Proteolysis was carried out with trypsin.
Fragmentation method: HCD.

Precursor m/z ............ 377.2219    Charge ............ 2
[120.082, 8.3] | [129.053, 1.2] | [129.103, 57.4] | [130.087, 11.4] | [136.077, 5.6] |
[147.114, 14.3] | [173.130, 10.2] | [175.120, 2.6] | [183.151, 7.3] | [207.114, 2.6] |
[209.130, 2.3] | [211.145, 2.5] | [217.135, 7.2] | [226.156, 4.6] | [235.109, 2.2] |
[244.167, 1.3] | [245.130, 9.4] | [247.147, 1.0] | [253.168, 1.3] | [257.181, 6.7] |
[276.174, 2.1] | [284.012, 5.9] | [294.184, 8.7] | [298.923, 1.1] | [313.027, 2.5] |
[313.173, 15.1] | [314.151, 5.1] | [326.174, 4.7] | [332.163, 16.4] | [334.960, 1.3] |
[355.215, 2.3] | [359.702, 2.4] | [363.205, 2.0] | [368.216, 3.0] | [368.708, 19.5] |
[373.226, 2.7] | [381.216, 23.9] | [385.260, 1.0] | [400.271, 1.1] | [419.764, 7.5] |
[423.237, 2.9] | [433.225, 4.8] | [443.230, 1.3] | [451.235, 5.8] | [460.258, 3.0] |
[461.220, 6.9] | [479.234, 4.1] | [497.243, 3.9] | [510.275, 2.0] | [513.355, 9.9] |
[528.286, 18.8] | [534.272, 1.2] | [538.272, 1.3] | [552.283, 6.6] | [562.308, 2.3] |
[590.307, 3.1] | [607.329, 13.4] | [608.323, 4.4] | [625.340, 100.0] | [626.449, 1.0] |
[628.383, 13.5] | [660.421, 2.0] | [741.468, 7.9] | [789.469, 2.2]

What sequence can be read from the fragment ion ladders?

Precursor (2+) at m/z 377.2219: neutral mass 752.429 Da.

y series read C-terminus first; origin at water plus a proton (19.018):
y1 147.114: +128.096 = K
y2 294.184: +147.070 = F
y3 381.216: +87.032 = S
y4 528.286: +147.070 = F
y5 625.340: +97.054 = P
Mass difference, last y ion to MH+: 128.10 = K

b ladder (N-terminus first), start = proton (1.007):
b2 226.156: +225.149 = possibly K + P
b3 373.226: +147.070 = F
b4 460.258: +87.032 = S
b5 607.329: +147.071 = F
MH+ less water exceeds the last b ion by 128.10, corresponding to K

Record: peptide KPFSFK, matched; mass 752.422 Da, calculated.

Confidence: secure
What each peak is: y1 (147.11) | y2 (294.18) | y3 (381.22) | y4 (528.29) | y5 (625.34) | y5++ (313.17) | b2 (226.16) | b3 (373.23) | b4 (460.26) | b5 (607.33) | y1-H2O (129.10) | y1-NH3 (130.09) | y2-H2O (276.17) | y3-H2O (363.21) | y4-H2O (510.28) | b2-NH3 (209.13) | b3-H2O (355.22) | b4-NH3 (443.23) | b5-NH3 (590.31) | p-H2O++ (368.22) | p-NH3++ (368.71) | internal FS-CO (207.11) | internal PF-CO (217.14) | internal FS (235.11) | internal PF (245.13) | internal PFS-H2O (314.15) | internal PFS (332.16) | internal PFSF (479.23) | Imm-F (120.08)